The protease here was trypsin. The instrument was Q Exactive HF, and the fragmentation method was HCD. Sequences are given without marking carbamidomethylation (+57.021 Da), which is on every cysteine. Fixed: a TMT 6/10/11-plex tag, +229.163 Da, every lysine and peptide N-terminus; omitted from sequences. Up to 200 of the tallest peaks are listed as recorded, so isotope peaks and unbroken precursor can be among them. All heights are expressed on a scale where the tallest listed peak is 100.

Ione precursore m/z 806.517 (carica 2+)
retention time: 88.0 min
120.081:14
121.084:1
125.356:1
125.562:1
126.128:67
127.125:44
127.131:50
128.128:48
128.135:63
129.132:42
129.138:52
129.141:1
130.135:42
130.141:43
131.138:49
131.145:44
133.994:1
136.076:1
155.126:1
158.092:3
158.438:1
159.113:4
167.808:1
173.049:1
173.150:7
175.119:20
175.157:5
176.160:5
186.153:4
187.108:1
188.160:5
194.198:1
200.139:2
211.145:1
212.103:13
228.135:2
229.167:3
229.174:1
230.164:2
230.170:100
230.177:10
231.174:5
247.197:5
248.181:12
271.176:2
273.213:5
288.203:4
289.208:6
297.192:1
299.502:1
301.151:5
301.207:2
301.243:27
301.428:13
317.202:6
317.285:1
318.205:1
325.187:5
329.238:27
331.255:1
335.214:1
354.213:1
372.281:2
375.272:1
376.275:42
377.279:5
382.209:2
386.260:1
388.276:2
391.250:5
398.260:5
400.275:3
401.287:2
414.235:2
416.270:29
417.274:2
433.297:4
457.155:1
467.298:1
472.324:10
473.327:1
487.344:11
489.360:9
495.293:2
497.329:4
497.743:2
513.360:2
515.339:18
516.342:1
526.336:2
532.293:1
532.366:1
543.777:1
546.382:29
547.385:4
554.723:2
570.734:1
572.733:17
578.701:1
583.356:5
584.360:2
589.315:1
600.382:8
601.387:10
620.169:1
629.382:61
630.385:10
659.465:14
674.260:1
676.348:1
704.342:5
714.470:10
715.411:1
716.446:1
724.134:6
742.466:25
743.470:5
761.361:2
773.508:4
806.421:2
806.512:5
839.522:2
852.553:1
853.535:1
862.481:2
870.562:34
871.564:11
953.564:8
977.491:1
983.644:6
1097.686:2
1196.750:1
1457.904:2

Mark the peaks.
m/z 126.128: reporter
m/z 127.125: reporter
m/z 127.131: reporter
m/z 128.128: reporter
m/z 128.135: reporter
m/z 129.132: reporter
m/z 129.138: reporter
m/z 129.141: reporter
m/z 130.135: reporter
m/z 130.141: reporter
m/z 131.138: reporter
m/z 131.145: reporter
m/z 159.113: internal-SV-CO
m/z 187.108: internal-SV
m/z 200.139: internal-NL-CO
m/z 211.145: internal-LP
m/z 212.103: internal-PN
m/z 228.135: internal-NL
m/z 230.170: cleaved tag
m/z 231.174: cleaved tag isotope
m/z 301.151: internal-SVN
m/z 301.243: a1
m/z 325.187: internal-NLP
m/z 329.238: b1
m/z 376.275: y1
m/z 377.279: y1 isotope
m/z 382.209: internal-PNIG
m/z 388.276: a2
m/z 398.260: b2-H2O
m/z 414.235: internal-SVNL
m/z 416.270: b2
m/z 417.274: b2 isotope
m/z 487.344: a3
m/z 489.360: y2
m/z 495.293: internal-PNIGI
m/z 497.329: b3-H2O
m/z 515.339: b3
m/z 516.342: b3 isotope
m/z 546.382: y3
m/z 547.385: y3 isotope
m/z 601.387: a4
m/z 629.382: b4
m/z 630.385: b4 isotope
m/z 659.465: y4
m/z 714.470: a5
m/z 742.466: b5
m/z 743.470: b5 isotope
m/z 773.508: y5
m/z 806.512: precursor²⁺
m/z 839.522: b6
m/z 853.535: y6-NH3
m/z 870.562: y6
m/z 871.564: y6 isotope
m/z 953.564: b7
m/z 983.644: y7
m/z 1097.686: y8
m/z 1196.750: y9

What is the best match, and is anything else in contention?
* VSVNLPNIGIK - almost certain